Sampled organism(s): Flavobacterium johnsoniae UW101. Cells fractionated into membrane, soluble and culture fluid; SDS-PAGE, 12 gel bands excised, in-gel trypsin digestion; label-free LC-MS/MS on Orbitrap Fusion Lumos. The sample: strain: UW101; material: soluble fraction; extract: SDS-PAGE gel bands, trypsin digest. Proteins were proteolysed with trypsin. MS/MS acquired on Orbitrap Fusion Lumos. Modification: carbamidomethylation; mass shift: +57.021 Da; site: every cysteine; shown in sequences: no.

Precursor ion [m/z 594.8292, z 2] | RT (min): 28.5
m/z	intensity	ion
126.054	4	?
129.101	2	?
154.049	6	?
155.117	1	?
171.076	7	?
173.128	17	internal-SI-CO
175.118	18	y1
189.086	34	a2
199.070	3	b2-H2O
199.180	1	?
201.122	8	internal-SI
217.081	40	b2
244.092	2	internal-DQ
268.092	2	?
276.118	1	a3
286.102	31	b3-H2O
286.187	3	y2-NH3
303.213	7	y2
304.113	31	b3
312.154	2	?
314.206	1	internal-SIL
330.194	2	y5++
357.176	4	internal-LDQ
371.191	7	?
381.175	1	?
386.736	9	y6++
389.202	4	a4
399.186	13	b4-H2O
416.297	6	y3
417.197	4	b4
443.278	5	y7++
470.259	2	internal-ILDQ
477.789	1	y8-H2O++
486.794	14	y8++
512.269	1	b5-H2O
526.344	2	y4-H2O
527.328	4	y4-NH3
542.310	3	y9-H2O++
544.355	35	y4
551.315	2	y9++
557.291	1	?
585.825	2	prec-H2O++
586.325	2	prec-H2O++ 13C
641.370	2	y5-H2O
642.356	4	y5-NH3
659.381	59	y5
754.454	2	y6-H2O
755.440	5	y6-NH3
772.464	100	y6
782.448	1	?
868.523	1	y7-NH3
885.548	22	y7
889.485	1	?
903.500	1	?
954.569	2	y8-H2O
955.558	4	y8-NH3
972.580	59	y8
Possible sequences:
1. SESILDQIKR (99%)
PTMs: none
Elemental formula: C50H89N15O18
Calculated monoisotopic mass: 1187.6510 Da
Precursor mass error: -6.0 ppm
Intensity explained: 94%
Backbone bonds with an ion: 9 of 9
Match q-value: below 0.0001
Precursor neutral mass: 1187.644 Da
Residues whose order the peaks leave open: none